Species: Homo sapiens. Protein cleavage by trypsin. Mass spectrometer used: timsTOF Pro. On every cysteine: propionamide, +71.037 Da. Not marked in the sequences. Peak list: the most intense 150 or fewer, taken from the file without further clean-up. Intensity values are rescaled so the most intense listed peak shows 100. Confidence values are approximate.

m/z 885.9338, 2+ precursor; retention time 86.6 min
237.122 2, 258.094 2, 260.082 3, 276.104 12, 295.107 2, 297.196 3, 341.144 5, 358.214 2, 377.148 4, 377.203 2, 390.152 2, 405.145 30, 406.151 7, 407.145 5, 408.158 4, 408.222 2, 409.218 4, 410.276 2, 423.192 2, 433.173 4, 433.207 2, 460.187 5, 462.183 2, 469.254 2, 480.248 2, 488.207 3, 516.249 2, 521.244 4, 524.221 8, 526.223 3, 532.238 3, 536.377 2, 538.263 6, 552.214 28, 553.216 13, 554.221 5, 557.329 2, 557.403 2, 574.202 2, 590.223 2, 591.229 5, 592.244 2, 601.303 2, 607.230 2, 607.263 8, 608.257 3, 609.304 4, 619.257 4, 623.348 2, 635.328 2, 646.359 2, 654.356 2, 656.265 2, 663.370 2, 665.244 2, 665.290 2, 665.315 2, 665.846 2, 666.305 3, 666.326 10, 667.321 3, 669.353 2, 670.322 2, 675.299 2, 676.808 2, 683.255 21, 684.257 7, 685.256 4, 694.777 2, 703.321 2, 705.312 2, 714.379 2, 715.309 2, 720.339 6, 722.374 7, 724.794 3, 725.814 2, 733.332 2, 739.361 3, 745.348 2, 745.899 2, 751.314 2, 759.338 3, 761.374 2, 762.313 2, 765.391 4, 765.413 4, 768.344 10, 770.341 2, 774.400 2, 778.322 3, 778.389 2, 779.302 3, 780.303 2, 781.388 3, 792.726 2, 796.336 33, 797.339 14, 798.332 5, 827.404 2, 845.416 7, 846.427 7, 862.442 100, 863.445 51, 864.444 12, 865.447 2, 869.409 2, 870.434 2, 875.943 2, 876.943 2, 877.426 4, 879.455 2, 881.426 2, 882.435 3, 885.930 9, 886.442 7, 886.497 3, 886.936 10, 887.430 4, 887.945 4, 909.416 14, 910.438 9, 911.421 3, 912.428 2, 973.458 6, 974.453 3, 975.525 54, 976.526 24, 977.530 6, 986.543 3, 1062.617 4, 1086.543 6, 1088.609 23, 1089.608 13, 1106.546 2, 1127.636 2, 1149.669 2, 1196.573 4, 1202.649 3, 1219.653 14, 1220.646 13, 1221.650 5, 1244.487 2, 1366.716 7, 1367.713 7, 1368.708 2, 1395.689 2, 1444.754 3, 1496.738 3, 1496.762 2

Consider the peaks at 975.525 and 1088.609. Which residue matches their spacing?
The gap equals 113.084 and corresponds to leucine or isoleucine (L/I), which has a residue mass of 113.084.

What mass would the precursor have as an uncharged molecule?
The expression (m/z − 1.00728) × 2 evaluates to 1769.853 Da.

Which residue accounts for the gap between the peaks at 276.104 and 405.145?
That is a gap of 129.041, so it matches glutamate (E) (residue mass 129.043).

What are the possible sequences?
1. M(ox)QEFMILPVGAESFR (99%)

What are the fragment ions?
862.44: y8, 975.53: y9, 863.45: y8 isotope, 796.34: b6, 405.15: b3, 552.21: b4, 976.53: y9 isotope, 1088.61: y10, 683.26: b5, 909.42: b7, 797.34: b6 isotope, 1219.65: y11, 553.22: b4 isotope, 1089.61: y10 isotope, 1220.65: y11 isotope, 864.44: y8 2nd isotope, 276.10: b2, 768.34: a6, 666.33: y6, 885.93: precursor^2+, 524.22: a4, 845.42: y8-NH3, 406.15: b3 isotope, 1367.71: y12 isotope, 684.26: b5 isotope, 1366.72: y12, 538.26: y4, 977.53: y9 2nd isotope, 1221.65: y11 2nd isotope, 554.22: b4 2nd isotope, 341.14: b3-CH4SO, 521.24: y4-NH3, 685.26: b5 2nd isotope, 619.26: b5-CH4SO, 377.15: a3, 408.16: int. EFM, 877.43: precursor-NH3^2+, 609.30: y5, 409.22: y3, 765.39: y7, 778.32: b6-H2O, 779.30: b6-NH3, 1202.65: y11-NH3, 881.43: a7, 865.45: y8 3rd isotope, 358.21: int. MIL, 665.24: b5-H2O, 780.30: b6-NH3 isotope, 1368.71: y12 2nd isotope, 390.15: int. EFM-H2O, 876.94: precursor-H2O^2+, 258.09: b2-H2O

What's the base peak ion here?
That peak, m/z 862.442, is y8: the last 8 residues (PVGAESFR), charge 1+.

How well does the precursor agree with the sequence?
Computed m/z 885.9313, giving +2.8 ppm error.

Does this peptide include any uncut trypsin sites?
Zero missed sites.

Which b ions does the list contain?
b2, b3, b4, b5, b6 and b7.